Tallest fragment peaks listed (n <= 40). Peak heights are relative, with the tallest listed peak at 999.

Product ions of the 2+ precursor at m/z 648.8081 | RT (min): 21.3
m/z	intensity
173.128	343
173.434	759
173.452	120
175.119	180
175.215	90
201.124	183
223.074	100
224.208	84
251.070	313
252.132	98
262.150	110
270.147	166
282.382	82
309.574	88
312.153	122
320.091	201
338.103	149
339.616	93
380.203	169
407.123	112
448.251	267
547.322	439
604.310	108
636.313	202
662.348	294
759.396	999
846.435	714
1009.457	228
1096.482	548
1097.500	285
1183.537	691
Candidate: ISSM[Dioxidation]SPDVSVSR (prob. 90%)
PTMs: dioxidation on M4
Molecular formula: C51H89N15O22S
Calculated monoisotopic mass: 1295.6027 Da
Precursor mass error: -0.8 ppm
Backbone bonds with an ion: 10 of 11
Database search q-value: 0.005
Source protein: Lon protease (lon, Q180E4)
Taxon: Clostridioides difficile
Precursor neutral mass: 1295.602 Da
Annotated peaks:
759.396	y7
846.435	y8
1183.537	y11
1096.482	y10
547.322	y5
173.128	a2
251.070	internal SM[Dioxidation]
662.348	y6
448.251	y4
1009.457	y9
320.091	internal SSM[Dioxidation]-H2O
201.124	b2
175.119	y1
380.203	y7²⁺
270.147	b3-H2O
338.103	internal SSM[Dioxidation]
312.153	internal PDV
262.150	y2
223.074	internal SM[Dioxidation]-CO

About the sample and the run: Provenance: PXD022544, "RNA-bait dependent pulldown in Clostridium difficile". Taxonomy: Clostridioides difficile 630. Proteins were cut into peptides with trypsin. Acquisition details: instrument Orbitrap Fusion, fragmentation HCD.